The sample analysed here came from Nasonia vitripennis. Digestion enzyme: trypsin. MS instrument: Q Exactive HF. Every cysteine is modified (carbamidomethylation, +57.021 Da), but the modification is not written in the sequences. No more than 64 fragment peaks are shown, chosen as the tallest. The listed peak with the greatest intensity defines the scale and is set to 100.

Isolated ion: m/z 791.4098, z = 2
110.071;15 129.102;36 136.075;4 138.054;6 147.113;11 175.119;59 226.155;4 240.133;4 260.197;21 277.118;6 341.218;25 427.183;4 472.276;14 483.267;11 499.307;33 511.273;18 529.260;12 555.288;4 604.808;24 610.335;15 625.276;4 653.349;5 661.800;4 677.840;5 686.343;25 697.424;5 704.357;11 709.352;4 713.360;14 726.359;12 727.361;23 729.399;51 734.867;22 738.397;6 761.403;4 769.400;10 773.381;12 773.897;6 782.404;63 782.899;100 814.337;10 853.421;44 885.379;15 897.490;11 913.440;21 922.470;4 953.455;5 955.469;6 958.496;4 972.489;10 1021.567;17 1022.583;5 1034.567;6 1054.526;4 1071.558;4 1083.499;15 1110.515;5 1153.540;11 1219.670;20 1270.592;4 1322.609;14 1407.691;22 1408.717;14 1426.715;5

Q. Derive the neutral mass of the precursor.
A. A neutral mass of 1580.805 Da follows from (m/z − 1.00728) × 2.

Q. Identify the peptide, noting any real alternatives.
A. LPYHVQDTEPARR
Est. probability: 99%
Next best: none

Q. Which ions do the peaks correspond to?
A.
y1	175.119
y4	499.307
y6	729.399
y8	972.489
y9	1071.558
y10²⁺	604.808
y11²⁺	686.343
y12²⁺	734.867
b4	511.273
b5	610.335
b6	738.397
b7	853.421
b9	1083.499
b12	1407.691
b12²⁺	704.357
y8-NH3	955.469
y9-NH3	1054.526
y11-NH3²⁺	677.840
y12-NH3²⁺	726.359
precursor-H2O²⁺	782.404
precursor-NH3²⁺	782.899
H immonium	110.071
Y immonium	136.075
Probably mixed in: KEEAAPTPEAEPTPEKQPTPPK (3+, m/z 791.40): y1 147.113, y3 341.218, b5 529.260, b7 727.361, b9 953.455, y9 1021.567, b11 1153.540, y11 1219.670